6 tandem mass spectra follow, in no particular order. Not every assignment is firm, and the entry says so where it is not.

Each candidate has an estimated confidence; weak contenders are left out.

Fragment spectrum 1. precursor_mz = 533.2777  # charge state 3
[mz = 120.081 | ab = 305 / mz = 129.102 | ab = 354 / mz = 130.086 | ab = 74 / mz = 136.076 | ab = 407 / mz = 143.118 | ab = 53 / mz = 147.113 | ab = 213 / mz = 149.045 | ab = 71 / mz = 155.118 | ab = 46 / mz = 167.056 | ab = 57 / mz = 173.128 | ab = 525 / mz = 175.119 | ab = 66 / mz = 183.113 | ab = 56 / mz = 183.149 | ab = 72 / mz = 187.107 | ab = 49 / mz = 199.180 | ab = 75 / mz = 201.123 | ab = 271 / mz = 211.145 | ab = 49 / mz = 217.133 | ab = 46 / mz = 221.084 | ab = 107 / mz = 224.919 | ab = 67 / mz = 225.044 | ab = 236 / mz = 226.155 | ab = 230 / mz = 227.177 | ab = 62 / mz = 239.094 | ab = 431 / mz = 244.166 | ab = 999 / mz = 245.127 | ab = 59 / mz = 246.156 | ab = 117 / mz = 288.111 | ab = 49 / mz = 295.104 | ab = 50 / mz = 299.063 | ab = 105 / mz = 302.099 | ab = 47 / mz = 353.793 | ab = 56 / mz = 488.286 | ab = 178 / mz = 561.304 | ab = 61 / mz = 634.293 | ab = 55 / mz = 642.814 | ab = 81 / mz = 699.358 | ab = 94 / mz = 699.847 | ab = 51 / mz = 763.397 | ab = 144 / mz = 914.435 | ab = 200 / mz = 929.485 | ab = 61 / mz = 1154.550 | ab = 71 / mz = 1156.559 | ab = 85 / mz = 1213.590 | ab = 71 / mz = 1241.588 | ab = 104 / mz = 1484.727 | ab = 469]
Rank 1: LSIQELGPSYPFPK and a sodium ion in place of a proton (+21.982 Da), position not fixed by the fragments
Reliability: 90%
Ions assigned:
[mz = 120.081 | ab = 305 | ann = immonium F / mz = 129.102 | ab = 354 | ann = y1-H2O / mz = 130.086 | ab = 74 | ann = y1-NH3 / mz = 136.076 | ab = 407 | ann = immonium Y / mz = 143.118 | ab = 53 | ann = n/a / mz = 147.113 | ab = 213 | ann = y1 / mz = 149.045 | ab = 71 | ann = n/a / mz = 155.118 | ab = 46 | ann = n/a / mz = 167.056 | ab = 57 | ann = n/a / mz = 173.128 | ab = 525 | ann = a2 / mz = 175.119 | ab = 66 | ann = n/a / mz = 183.113 | ab = 56 | ann = b2-H2O / mz = 183.149 | ab = 72 | ann = n/a / mz = 187.107 | ab = 49 | ann = n/a / mz = 199.180 | ab = 75 | ann = n/a / mz = 201.123 | ab = 271 | ann = b2 / mz = 211.145 | ab = 49 | ann = n/a / mz = 217.133 | ab = 46 | ann = int PF-CO / mz = 221.084 | ab = 107 | ann = n/a / mz = 224.919 | ab = 67 | ann = n/a / mz = 225.044 | ab = 236 | ann = n/a / mz = 226.155 | ab = 230 | ann = y2-H2O / mz = 227.177 | ab = 62 | ann = n/a / mz = 239.094 | ab = 431 | ann = n/a / mz = 244.166 | ab = 999 | ann = y2 / mz = 245.127 | ab = 59 | ann = int PF / mz = 246.156 | ab = 117 | ann = n/a / mz = 288.111 | ab = 49 | ann = n/a / mz = 295.104 | ab = 50 | ann = n/a / mz = 299.063 | ab = 105 | ann = n/a / mz = 302.099 | ab = 47 | ann = n/a / mz = 353.793 | ab = 56 | ann = n/a / mz = 488.286 | ab = 178 | ann = y4 / mz = 561.304 | ab = 61 | ann = n/a / mz = 634.293 | ab = 55 | ann = n/a / mz = 642.814 | ab = 81 | ann = y11²⁺ / mz = 699.358 | ab = 94 | ann = y12²⁺ / mz = 699.847 | ab = 51 | ann = n/a / mz = 763.397 | ab = 144 | ann = b7 / mz = 914.435 | ab = 200 | ann = n/a / mz = 929.485 | ab = 61 | ann = n/a / mz = 1154.550 | ab = 71 | ann = n/a / mz = 1156.559 | ab = 85 | ann = y10 / mz = 1213.590 | ab = 71 | ann = n/a / mz = 1241.588 | ab = 104 | ann = n/a / mz = 1484.727 | ab = 469 | ann = y13]

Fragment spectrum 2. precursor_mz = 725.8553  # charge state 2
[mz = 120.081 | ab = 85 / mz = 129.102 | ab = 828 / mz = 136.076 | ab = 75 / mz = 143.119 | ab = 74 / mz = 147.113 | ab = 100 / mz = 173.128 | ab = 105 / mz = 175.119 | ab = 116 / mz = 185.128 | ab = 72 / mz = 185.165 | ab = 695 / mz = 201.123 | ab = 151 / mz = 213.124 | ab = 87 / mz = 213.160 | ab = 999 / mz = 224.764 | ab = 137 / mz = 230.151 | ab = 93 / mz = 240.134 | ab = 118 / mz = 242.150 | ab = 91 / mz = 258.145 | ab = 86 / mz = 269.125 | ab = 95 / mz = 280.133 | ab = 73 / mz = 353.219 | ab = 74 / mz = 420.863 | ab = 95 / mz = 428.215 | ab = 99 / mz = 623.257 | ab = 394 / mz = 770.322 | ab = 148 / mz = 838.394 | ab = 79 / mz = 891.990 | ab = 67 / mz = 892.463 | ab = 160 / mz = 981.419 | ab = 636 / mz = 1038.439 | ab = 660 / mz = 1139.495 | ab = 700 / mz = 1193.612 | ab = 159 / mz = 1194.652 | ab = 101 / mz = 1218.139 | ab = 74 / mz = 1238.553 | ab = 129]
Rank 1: LVVTGPNFGC[Carbamidomethyl]GSSR
Reliability: 99%
Matched intensity: 67%
Backbone bonds with an ion: 7 of 13
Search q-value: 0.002
Cleavage: one end was not made by the enzyme
Ions assigned:
[mz = 120.081 | ab = 85 | ann = immonium F / mz = 129.102 | ab = 828 | ann = n/a / mz = 136.076 | ab = 75 | ann = n/a / mz = 143.119 | ab = 74 | ann = n/a / mz = 147.113 | ab = 100 | ann = n/a / mz = 173.128 | ab = 105 | ann = int VT-CO / mz = 175.119 | ab = 116 | ann = y1 / mz = 185.128 | ab = 72 | ann = n/a / mz = 185.165 | ab = 695 | ann = a2 / mz = 201.123 | ab = 151 | ann = int VT / mz = 213.124 | ab = 87 | ann = n/a / mz = 213.160 | ab = 999 | ann = b2 / mz = 224.764 | ab = 137 | ann = n/a / mz = 230.151 | ab = 93 | ann = n/a / mz = 240.134 | ab = 118 | ann = int VTG-H2O / mz = 242.150 | ab = 91 | ann = n/a / mz = 258.145 | ab = 86 | ann = int VTG / mz = 269.125 | ab = 95 | ann = int GPN / mz = 280.133 | ab = 73 | ann = n/a / mz = 353.219 | ab = 74 | ann = n/a / mz = 420.863 | ab = 95 | ann = n/a / mz = 428.215 | ab = 99 | ann = n/a / mz = 623.257 | ab = 394 | ann = y6 / mz = 770.322 | ab = 148 | ann = y7 / mz = 838.394 | ab = 79 | ann = n/a / mz = 891.990 | ab = 67 | ann = n/a / mz = 892.463 | ab = 160 | ann = n/a / mz = 981.419 | ab = 636 | ann = y9 / mz = 1038.439 | ab = 660 | ann = y10 / mz = 1139.495 | ab = 700 | ann = y11 / mz = 1193.612 | ab = 159 | ann = n/a / mz = 1194.652 | ab = 101 | ann = n/a / mz = 1218.139 | ab = 74 | ann = n/a / mz = 1238.553 | ab = 129 | ann = y12]

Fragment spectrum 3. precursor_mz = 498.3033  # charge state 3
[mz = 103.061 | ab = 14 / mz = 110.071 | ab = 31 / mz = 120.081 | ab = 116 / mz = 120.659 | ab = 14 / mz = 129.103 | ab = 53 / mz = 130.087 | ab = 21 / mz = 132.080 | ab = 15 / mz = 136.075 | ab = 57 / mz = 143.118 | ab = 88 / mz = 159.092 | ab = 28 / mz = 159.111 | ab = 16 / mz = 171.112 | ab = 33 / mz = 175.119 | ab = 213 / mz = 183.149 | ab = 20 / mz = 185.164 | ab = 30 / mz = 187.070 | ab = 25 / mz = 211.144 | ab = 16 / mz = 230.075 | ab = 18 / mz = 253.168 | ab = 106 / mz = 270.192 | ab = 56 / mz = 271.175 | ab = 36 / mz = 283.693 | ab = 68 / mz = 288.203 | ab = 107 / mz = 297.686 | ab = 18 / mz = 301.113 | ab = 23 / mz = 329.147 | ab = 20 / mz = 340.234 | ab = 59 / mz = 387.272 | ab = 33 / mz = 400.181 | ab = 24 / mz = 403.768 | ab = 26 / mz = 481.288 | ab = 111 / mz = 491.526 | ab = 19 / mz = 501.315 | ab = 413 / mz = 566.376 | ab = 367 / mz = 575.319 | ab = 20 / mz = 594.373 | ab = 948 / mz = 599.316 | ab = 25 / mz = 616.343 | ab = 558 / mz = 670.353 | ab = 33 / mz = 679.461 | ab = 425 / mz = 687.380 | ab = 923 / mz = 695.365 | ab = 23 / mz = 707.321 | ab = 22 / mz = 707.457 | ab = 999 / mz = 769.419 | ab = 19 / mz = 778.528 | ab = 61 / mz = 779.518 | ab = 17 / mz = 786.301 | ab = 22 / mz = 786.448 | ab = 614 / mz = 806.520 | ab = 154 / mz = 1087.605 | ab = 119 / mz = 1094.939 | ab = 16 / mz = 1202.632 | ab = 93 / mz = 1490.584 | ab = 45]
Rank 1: LRPGGLIVADNVLR
Reliability: 99%
Matched intensity: 87%
Backbone bonds with an ion: 10 of 13
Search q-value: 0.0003
Cleavage: one end was not made by the enzyme
Ions assigned:
[mz = 103.061 | ab = 14 | ann = n/a / mz = 110.071 | ab = 31 | ann = n/a / mz = 120.081 | ab = 116 | ann = n/a / mz = 120.659 | ab = 14 | ann = n/a / mz = 129.103 | ab = 53 | ann = n/a / mz = 130.087 | ab = 21 | ann = n/a / mz = 132.080 | ab = 15 | ann = n/a / mz = 136.075 | ab = 57 | ann = n/a / mz = 143.118 | ab = 88 | ann = int GL-CO / mz = 159.092 | ab = 28 | ann = n/a / mz = 159.111 | ab = 16 | ann = n/a / mz = 171.112 | ab = 33 | ann = int GL / mz = 175.119 | ab = 213 | ann = y1 / mz = 183.149 | ab = 20 | ann = n/a / mz = 185.164 | ab = 30 | ann = n/a / mz = 187.070 | ab = 25 | ann = int AD / mz = 211.144 | ab = 16 | ann = n/a / mz = 230.075 | ab = 18 | ann = n/a / mz = 253.168 | ab = 106 | ann = b2-NH3 / mz = 270.192 | ab = 56 | ann = b2 / mz = 271.175 | ab = 36 | ann = y2-NH3 / mz = 283.693 | ab = 68 | ann = n/a / mz = 288.203 | ab = 107 | ann = y2 / mz = 297.686 | ab = 18 | ann = n/a / mz = 301.113 | ab = 23 | ann = int ADN / mz = 329.147 | ab = 20 | ann = int DNV / mz = 340.234 | ab = 59 | ann = n/a / mz = 387.272 | ab = 33 | ann = y3 / mz = 400.181 | ab = 24 | ann = int VADN / mz = 403.768 | ab = 26 | ann = b8²⁺ / mz = 481.288 | ab = 111 | ann = b5 / mz = 491.526 | ab = 19 | ann = n/a / mz = 501.315 | ab = 413 | ann = y4 / mz = 566.376 | ab = 367 | ann = a6 / mz = 575.319 | ab = 20 | ann = n/a / mz = 594.373 | ab = 948 | ann = b6 / mz = 599.316 | ab = 25 | ann = y5-NH3 / mz = 616.343 | ab = 558 | ann = y5 / mz = 670.353 | ab = 33 | ann = y6-NH3 / mz = 679.461 | ab = 425 | ann = a7 / mz = 687.380 | ab = 923 | ann = y6 / mz = 695.365 | ab = 23 | ann = n/a / mz = 707.321 | ab = 22 | ann = n/a / mz = 707.457 | ab = 999 | ann = b7 / mz = 769.419 | ab = 19 | ann = y7-NH3 / mz = 778.528 | ab = 61 | ann = a8 / mz = 779.518 | ab = 17 | ann = n/a / mz = 786.301 | ab = 22 | ann = n/a / mz = 786.448 | ab = 614 | ann = y7 / mz = 806.520 | ab = 154 | ann = b8 / mz = 1087.605 | ab = 119 | ann = n/a / mz = 1094.939 | ab = 16 | ann = n/a / mz = 1202.632 | ab = 93 | ann = n/a / mz = 1490.584 | ab = 45 | ann = n/a]

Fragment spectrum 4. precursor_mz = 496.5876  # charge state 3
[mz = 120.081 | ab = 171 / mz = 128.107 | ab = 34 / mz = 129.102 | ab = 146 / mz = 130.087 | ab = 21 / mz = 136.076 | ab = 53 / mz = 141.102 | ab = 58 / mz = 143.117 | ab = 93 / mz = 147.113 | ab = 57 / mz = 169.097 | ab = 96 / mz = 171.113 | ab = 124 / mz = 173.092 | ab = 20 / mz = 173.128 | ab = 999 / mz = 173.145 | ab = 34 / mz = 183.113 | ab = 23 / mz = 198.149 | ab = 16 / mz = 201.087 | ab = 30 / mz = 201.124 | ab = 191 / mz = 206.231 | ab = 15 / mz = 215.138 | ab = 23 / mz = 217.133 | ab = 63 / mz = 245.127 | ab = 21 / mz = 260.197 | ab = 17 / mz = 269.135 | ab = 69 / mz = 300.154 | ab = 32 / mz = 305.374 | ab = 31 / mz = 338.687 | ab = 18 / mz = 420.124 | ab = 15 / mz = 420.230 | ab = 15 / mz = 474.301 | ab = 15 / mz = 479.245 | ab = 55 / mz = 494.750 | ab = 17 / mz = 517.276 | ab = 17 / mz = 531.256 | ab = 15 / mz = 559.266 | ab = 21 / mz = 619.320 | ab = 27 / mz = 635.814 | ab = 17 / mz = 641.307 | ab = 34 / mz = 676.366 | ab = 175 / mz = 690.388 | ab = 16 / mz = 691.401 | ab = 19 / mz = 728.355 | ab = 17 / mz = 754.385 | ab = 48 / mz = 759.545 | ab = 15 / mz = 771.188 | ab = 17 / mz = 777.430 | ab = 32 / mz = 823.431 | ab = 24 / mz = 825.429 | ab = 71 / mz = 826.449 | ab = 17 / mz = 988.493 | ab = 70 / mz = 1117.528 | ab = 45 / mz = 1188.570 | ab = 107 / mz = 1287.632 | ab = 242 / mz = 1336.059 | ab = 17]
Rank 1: unassigned

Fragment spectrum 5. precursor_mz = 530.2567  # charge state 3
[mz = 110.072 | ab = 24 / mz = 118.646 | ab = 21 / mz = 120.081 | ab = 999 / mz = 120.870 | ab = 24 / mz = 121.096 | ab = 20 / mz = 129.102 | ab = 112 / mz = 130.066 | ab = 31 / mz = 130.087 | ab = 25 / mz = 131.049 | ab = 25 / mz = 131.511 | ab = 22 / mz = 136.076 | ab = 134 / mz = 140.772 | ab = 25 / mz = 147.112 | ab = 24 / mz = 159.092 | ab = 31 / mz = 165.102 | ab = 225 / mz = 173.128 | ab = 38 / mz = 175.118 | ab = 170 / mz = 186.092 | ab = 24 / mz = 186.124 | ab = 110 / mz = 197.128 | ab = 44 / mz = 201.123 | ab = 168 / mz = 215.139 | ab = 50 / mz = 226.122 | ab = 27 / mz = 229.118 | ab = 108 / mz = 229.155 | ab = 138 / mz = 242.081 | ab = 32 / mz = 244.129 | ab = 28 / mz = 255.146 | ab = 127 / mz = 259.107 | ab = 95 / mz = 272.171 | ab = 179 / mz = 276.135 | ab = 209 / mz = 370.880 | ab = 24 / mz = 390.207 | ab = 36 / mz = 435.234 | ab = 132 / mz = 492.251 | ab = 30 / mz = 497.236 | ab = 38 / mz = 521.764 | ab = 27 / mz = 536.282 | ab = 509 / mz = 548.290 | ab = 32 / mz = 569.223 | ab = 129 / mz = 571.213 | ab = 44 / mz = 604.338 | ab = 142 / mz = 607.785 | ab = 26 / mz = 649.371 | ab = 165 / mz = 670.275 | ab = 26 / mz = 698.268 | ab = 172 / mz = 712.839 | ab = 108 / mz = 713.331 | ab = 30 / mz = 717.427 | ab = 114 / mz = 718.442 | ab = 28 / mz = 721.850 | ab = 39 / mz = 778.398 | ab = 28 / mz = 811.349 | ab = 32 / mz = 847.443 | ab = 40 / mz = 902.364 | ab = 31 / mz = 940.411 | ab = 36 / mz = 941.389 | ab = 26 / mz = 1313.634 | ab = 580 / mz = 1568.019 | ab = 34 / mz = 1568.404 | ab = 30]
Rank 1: FQVGDEIEITYPR + a sodium ion in place of a proton (+21.982 Da) (site open)
Reliability: 90%
Ions assigned:
[mz = 110.072 | ab = 24 | ann = n/a / mz = 118.646 | ab = 21 | ann = n/a / mz = 120.081 | ab = 999 | ann = immonium F / mz = 120.870 | ab = 24 | ann = n/a / mz = 121.096 | ab = 20 | ann = n/a / mz = 129.102 | ab = 112 | ann = n/a / mz = 130.066 | ab = 31 | ann = n/a / mz = 130.087 | ab = 25 | ann = n/a / mz = 131.049 | ab = 25 | ann = n/a / mz = 131.511 | ab = 22 | ann = n/a / mz = 136.076 | ab = 134 | ann = immonium Y / mz = 140.772 | ab = 25 | ann = n/a / mz = 147.112 | ab = 24 | ann = n/a / mz = 159.092 | ab = 31 | ann = n/a / mz = 165.102 | ab = 225 | ann = n/a / mz = 173.128 | ab = 38 | ann = n/a / mz = 175.118 | ab = 170 | ann = y1 / mz = 186.092 | ab = 24 | ann = n/a / mz = 186.124 | ab = 110 | ann = n/a / mz = 197.128 | ab = 44 | ann = int IT-H2O / mz = 201.123 | ab = 168 | ann = n/a / mz = 215.139 | ab = 50 | ann = int IT / mz = 226.122 | ab = 27 | ann = n/a / mz = 229.118 | ab = 108 | ann = n/a / mz = 229.155 | ab = 138 | ann = n/a / mz = 242.081 | ab = 32 | ann = n/a / mz = 244.129 | ab = 28 | ann = n/a / mz = 255.146 | ab = 127 | ann = y2-NH3 / mz = 259.107 | ab = 95 | ann = b2-NH3 / mz = 272.171 | ab = 179 | ann = y2 / mz = 276.135 | ab = 209 | ann = b2 / mz = 370.880 | ab = 24 | ann = n/a / mz = 390.207 | ab = 36 | ann = n/a / mz = 435.234 | ab = 132 | ann = y3 / mz = 492.251 | ab = 30 | ann = n/a / mz = 497.236 | ab = 38 | ann = n/a / mz = 521.764 | ab = 27 | ann = y8²⁺ / mz = 536.282 | ab = 509 | ann = y4 / mz = 548.290 | ab = 32 | ann = n/a / mz = 569.223 | ab = 129 | ann = n/a / mz = 571.213 | ab = 44 | ann = n/a / mz = 604.338 | ab = 142 | ann = n/a / mz = 607.785 | ab = 26 | ann = y10²⁺ / mz = 649.371 | ab = 165 | ann = y5 / mz = 670.275 | ab = 26 | ann = a6 / mz = 698.268 | ab = 172 | ann = b6 / mz = 712.839 | ab = 108 | ann = y12-NH3²⁺ / mz = 713.331 | ab = 30 | ann = n/a / mz = 717.427 | ab = 114 | ann = n/a / mz = 718.442 | ab = 28 | ann = n/a / mz = 721.850 | ab = 39 | ann = n/a / mz = 778.398 | ab = 28 | ann = y6 / mz = 811.349 | ab = 32 | ann = b7 / mz = 847.443 | ab = 40 | ann = n/a / mz = 902.364 | ab = 31 | ann = n/a / mz = 940.411 | ab = 36 | ann = b8 / mz = 941.389 | ab = 26 | ann = n/a / mz = 1313.634 | ab = 580 | ann = y11 / mz = 1568.019 | ab = 34 | ann = n/a / mz = 1568.404 | ab = 30 | ann = n/a]

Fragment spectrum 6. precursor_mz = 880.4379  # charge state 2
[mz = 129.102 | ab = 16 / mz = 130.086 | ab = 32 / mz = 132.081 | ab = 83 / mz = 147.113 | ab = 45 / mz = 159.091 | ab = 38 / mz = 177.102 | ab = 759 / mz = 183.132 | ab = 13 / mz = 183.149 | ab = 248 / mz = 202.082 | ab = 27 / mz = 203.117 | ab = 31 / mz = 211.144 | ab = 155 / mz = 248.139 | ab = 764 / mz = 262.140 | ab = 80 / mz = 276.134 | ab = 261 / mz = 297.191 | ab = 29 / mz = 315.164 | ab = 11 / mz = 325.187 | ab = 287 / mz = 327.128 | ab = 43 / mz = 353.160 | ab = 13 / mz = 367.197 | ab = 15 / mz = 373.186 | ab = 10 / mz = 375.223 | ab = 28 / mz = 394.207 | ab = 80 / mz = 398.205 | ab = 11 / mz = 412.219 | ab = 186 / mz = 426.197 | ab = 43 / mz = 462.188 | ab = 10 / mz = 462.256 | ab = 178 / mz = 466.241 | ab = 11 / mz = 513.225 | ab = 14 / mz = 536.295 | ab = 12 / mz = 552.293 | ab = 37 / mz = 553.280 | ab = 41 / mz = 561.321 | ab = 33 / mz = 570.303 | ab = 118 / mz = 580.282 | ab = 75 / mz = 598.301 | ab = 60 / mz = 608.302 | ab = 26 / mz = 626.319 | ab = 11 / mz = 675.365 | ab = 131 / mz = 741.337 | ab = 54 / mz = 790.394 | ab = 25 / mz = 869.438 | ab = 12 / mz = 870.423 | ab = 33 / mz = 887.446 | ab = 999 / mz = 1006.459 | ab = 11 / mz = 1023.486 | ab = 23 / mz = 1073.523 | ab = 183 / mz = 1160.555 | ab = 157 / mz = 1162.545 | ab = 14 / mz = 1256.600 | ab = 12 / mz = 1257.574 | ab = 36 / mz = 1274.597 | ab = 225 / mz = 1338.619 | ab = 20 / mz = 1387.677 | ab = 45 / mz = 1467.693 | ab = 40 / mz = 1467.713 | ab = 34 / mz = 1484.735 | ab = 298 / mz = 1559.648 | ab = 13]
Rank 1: [Carbamidomethyl]-FAPLNSWPDNVSLDK
Reliability: 70%
Ions assigned:
[mz = 129.102 | ab = 16 | ann = y1-H2O / mz = 130.086 | ab = 32 | ann = y1-NH3 / mz = 132.081 | ab = 83 | ann = n/a / mz = 147.113 | ab = 45 | ann = y1 / mz = 159.091 | ab = 38 | ann = immonium W / mz = 177.102 | ab = 759 | ann = a1 / mz = 183.132 | ab = 13 | ann = n/a / mz = 183.149 | ab = 248 | ann = int PL-CO / mz = 202.082 | ab = 27 | ann = int NS / mz = 203.117 | ab = 31 | ann = n/a / mz = 211.144 | ab = 155 | ann = int PL / mz = 248.139 | ab = 764 | ann = a2 / mz = 262.140 | ab = 80 | ann = y2 / mz = 276.134 | ab = 261 | ann = b2 / mz = 297.191 | ab = 29 | ann = n/a / mz = 315.164 | ab = 11 | ann = int LNS / mz = 325.187 | ab = 287 | ann = int PLN / mz = 327.128 | ab = 43 | ann = int PDN / mz = 353.160 | ab = 13 | ann = n/a / mz = 367.197 | ab = 15 | ann = n/a / mz = 373.186 | ab = 10 | ann = b3 / mz = 375.223 | ab = 28 | ann = y3 / mz = 394.207 | ab = 80 | ann = n/a / mz = 398.205 | ab = 11 | ann = n/a / mz = 412.219 | ab = 186 | ann = int PLNS / mz = 426.197 | ab = 43 | ann = int PDNV / mz = 462.188 | ab = 10 | ann = n/a / mz = 462.256 | ab = 178 | ann = y4 / mz = 466.241 | ab = 11 | ann = n/a / mz = 513.225 | ab = 14 | ann = n/a / mz = 536.295 | ab = 12 | ann = n/a / mz = 552.293 | ab = 37 | ann = n/a / mz = 553.280 | ab = 41 | ann = n/a / mz = 561.321 | ab = 33 | ann = y5 / mz = 570.303 | ab = 118 | ann = n/a / mz = 580.282 | ab = 75 | ann = n/a / mz = 598.301 | ab = 60 | ann = int PLNSW / mz = 608.302 | ab = 26 | ann = n/a / mz = 626.319 | ab = 11 | ann = n/a / mz = 675.365 | ab = 131 | ann = y6 / mz = 741.337 | ab = 54 | ann = n/a / mz = 790.394 | ab = 25 | ann = y7 / mz = 869.438 | ab = 12 | ann = y8-H2O / mz = 870.423 | ab = 33 | ann = y8-NH3 / mz = 887.446 | ab = 999 | ann = y8 / mz = 1006.459 | ab = 11 | ann = n/a / mz = 1023.486 | ab = 23 | ann = n/a / mz = 1073.523 | ab = 183 | ann = y9 / mz = 1160.555 | ab = 157 | ann = y10 / mz = 1162.545 | ab = 14 | ann = n/a / mz = 1256.600 | ab = 12 | ann = n/a / mz = 1257.574 | ab = 36 | ann = y11-NH3 / mz = 1274.597 | ab = 225 | ann = y11 / mz = 1338.619 | ab = 20 | ann = n/a / mz = 1387.677 | ab = 45 | ann = y12 / mz = 1467.693 | ab = 40 | ann = n/a / mz = 1467.713 | ab = 34 | ann = y13-NH3 / mz = 1484.735 | ab = 298 | ann = y13 / mz = 1559.648 | ab = 13 | ann = n/a]

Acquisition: The analysed material came from Verticillium dahliae JR2. The protease here was trypsin. Instrument used: Q Exactive HF. Note that fragments of known charge are reported as if singly charged.